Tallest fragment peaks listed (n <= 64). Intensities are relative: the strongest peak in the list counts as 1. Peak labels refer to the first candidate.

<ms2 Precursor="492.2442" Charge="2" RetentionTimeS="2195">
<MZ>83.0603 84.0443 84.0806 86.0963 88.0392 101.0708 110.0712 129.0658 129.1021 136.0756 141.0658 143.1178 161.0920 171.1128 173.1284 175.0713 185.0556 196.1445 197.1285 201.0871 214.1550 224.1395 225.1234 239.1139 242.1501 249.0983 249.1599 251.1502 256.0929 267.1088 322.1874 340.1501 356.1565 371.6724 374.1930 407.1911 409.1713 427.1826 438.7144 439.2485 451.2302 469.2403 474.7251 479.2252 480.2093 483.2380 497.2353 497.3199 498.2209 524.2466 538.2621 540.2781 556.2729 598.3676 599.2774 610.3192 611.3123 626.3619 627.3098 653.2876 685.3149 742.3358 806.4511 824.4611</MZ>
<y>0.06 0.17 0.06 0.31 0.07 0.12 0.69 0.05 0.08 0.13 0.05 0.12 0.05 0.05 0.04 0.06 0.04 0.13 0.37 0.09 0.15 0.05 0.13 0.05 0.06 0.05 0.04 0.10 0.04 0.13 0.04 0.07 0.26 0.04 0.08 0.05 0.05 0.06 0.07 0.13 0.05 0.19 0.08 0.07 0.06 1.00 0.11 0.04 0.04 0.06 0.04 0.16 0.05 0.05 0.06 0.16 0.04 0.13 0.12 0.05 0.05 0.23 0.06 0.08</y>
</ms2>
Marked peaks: 356.1565 (y(3)); 469.2403 (y(4)); 540.2781 (y(5)); 627.3098 (y(6)); 742.3358 (y(7)); 371.6724 (y(7)²⁺); 242.1501 (b(2)); 201.0871 (y(2)-H2O); 451.2302 (y(4)-H2O); 224.1395 (b(2)-H2O); 225.1234 (b(2)-NH3); 340.1501 (b(3)-NH3); 427.1826 (b(4)-NH3); 497.2353 (b(5)-H2O); 498.2209 (b(5)-NH3); 610.3192 (b(6)-H2O); 374.1930 (b(7)-H2O²⁺); 438.7144 (b(8)-H2O²⁺); 101.0708 (a(1)); 214.1550 (a(2)); 483.2380 (p-H2O²⁺); 239.1139 (internal HE-CO); 249.0983 (internal HE-H2O); 251.1502 (internal LH); 267.1088 (internal HE); 322.1874 (internal ALH); 84.0443 (immonium E-H2O); 86.0963 (immonium L/I); 88.0392 (immonium D); 110.0712 (immonium H)
Sequences that fit:
  QLDSALHEA (confidence 99%)
Precursor error: +1.9 ppm
Bond coverage: 5 of 8
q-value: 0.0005
Protein: M-phase phosphoprotein 9 (MPHOSPH9, Q99550)
Order not shown by the fragments: Q1-L2, H7-A9

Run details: Species of origin: Homo sapiens. Conditions of this sample: run type: fraction series; strain: SK-N-MC expressing HLA-A*02:01; material: cells; health: Ewing sarcoma; treatment: interferon gamma; dose: 100 IU/mL; time: 24 h; extract: HLA class I peptides (bb7.2 immunoprecipitation); fraction: 3. Peptides analyzed as is, no protease digest. Acquisition details: instrument Orbitrap Fusion, fragmentation HCD.